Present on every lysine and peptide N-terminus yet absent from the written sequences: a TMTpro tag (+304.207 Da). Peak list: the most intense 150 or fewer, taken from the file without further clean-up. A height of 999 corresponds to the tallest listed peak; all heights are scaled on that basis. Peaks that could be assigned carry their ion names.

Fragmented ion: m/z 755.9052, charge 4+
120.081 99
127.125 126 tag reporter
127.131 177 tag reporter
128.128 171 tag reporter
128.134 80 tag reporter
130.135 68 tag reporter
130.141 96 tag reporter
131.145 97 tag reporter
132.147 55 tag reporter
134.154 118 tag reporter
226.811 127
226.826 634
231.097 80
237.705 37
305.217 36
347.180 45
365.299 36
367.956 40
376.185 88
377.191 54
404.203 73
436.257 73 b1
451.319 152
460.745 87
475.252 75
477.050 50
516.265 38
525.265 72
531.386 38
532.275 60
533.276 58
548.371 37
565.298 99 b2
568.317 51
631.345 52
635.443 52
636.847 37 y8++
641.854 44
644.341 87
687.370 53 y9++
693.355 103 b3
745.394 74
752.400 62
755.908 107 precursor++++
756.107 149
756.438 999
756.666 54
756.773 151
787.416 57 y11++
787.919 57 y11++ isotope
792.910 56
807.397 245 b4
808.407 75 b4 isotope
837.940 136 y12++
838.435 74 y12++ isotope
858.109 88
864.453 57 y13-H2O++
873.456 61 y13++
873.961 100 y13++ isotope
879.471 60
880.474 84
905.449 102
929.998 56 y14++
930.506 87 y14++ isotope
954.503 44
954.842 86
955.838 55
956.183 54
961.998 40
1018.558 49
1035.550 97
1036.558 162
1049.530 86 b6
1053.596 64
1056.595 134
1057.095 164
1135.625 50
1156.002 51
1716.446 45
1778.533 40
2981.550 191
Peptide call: MEQNLELLATAETWDN(-17.03)GKPIR (confidence 65%) / other (confidence 35%)

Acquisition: The proteins had been digested by trypsin. Source instrument: Orbitrap Fusion Lumos.